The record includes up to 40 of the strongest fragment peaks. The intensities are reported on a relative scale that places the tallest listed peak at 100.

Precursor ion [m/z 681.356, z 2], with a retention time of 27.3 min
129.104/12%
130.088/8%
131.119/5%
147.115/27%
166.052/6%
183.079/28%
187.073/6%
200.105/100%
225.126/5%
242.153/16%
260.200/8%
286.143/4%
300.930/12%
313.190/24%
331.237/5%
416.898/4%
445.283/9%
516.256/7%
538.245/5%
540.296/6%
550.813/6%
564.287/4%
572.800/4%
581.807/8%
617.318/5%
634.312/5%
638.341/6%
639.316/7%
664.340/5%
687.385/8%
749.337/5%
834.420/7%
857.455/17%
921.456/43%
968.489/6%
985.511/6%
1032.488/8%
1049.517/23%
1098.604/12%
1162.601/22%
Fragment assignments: y1 (147.115); y2 (260.200); y3 (331.237); y4 (445.283); y6 (687.385); y7 (834.420); y8 (921.456); y9 (1049.517); y10 (1162.601); y10^2 (581.807); b2 (200.105); b3 (313.190); y1-18 (129.104); y1-17 (130.088); y8-64 (857.455); y9-64 (985.511); y9-17 (1032.488); y9-18^2 (516.256); y10-64 (1098.604); y10-18^2 (572.800); b2-17 (183.079); int(QL) (242.153)
Match: AQLQSM[Oxidation]NQNAIK, 0.99
Modified residues: oxidation on M6; Calculated monoisotopic mass: 1360.6769 Da; Matched intensity: 80%; Backbone bonds with an ion: 9 of 11; Precursor neutral mass: 1360.697 Da

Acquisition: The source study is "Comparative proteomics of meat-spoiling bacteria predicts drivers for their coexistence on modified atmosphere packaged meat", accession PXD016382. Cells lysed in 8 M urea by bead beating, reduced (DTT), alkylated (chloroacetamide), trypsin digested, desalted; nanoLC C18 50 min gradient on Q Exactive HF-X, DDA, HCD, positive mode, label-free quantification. Enzymatic digestion was performed using trypsin. For these measurements the instrument was Q Exactive HF-X and fragmentation was done by HCD.